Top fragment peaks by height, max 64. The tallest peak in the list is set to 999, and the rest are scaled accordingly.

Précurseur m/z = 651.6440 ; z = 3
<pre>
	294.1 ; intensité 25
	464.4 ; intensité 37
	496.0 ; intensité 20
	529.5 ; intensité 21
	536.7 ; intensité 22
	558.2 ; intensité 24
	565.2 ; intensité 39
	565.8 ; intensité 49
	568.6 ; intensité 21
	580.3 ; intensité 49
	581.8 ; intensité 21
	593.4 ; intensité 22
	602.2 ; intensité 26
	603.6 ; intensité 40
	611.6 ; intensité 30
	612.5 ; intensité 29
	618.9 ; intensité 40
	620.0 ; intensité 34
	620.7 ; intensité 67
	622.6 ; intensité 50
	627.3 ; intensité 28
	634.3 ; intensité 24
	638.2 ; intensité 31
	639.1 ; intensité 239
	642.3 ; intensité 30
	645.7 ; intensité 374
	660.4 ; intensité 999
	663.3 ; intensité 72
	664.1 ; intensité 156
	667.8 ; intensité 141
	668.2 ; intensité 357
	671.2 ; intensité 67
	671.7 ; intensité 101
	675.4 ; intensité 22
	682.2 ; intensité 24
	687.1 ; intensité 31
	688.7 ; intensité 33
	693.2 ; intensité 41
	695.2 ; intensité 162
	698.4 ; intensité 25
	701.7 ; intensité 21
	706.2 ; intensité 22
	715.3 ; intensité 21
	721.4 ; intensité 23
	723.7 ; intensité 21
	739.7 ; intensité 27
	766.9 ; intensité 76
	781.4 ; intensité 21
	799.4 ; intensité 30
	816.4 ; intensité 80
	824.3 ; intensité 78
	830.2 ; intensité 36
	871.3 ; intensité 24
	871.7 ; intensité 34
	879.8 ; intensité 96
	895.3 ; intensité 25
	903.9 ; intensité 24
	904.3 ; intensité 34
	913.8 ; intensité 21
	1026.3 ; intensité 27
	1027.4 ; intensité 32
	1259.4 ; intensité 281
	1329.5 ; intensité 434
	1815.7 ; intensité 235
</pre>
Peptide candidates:
1) HGQAWDESDKTGLAYFK, probability 0.99
Precursor error: +1.9 ppm; Intensity explained: 23%; From protein: DctP8: predicted TRAP dicarboxylate transporter periplasmic binding protein (dctP8, K0NG52); Organism: Desulfobacula toluolica; Neutral mass: 1951.910 Da
Peaks accounted for:
<pre>
	294.1 ; intensité 25 y2
	464.4 ; intensité 37 y8^2
	496.0 ; intensité 20 ?
	529.5 ; intensité 21 ?
	536.7 ; intensité 22 ?
	558.2 ; intensité 24 ?
	565.2 ; intensité 39 y10^2
	565.8 ; intensité 49 ?
	568.6 ; intensité 21 ?
	580.3 ; intensité 49 b5
	581.8 ; intensité 21 ?
	593.4 ; intensité 22 ?
	602.2 ; intensité 26 ?
	603.6 ; intensité 40 ?
	611.6 ; intensité 30 ?
	612.5 ; intensité 29 ?
	618.9 ; intensité 40 ?
	620.0 ; intensité 34 ?
	620.7 ; intensité 67 ?
	622.6 ; intensité 50 ?
	627.3 ; intensité 28 ?
	634.3 ; intensité 24 ?
	638.2 ; intensité 31 ?
	639.1 ; intensité 239 ?
	642.3 ; intensité 30 ?
	645.7 ; intensité 374 p-18^3
	660.4 ; intensité 999 ?
	663.3 ; intensité 72 ?
	664.1 ; intensité 156 ?
	667.8 ; intensité 141 ?
	668.2 ; intensité 357 ?
	671.2 ; intensité 67 ?
	671.7 ; intensité 101 ?
	675.4 ; intensité 22 ?
	682.2 ; intensité 24 ?
	687.1 ; intensité 31 ?
	688.7 ; intensité 33 ?
	693.2 ; intensité 41 ?
	695.2 ; intensité 162 b6
	698.4 ; intensité 25 y6
	701.7 ; intensité 21 ?
	706.2 ; intensité 22 ?
	715.3 ; intensité 21 ?
	721.4 ; intensité 23 ?
	723.7 ; intensité 21 ?
	739.7 ; intensité 27 ?
	766.9 ; intensité 76 ?
	781.4 ; intensité 21 y7-18
	799.4 ; intensité 30 y7
	816.4 ; intensité 80 ?
	824.3 ; intensité 78 b7
	830.2 ; intensité 36 ?
	871.3 ; intensité 24 ?
	871.7 ; intensité 34 ?
	879.8 ; intensité 96 y15^2
	895.3 ; intensité 25 ?
	903.9 ; intensité 24 b16^2
	904.3 ; intensité 34 ?
	913.8 ; intensité 21 ?
	1026.3 ; intensité 27 b9
	1027.4 ; intensité 32 ?
	1259.4 ; intensité 281 ?
	1329.5 ; intensité 434 ?
	1815.7 ; intensité 235 y16
</pre>

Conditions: The sample was taken from Desulfobacula toluolica Tol2. Sample conditions: strain: Tol2; material: cells. The sample was digested using trypsin. MS used: Bruker Daltonics amaZon series. MS2 resolution: low (0.5 m/z tolerance).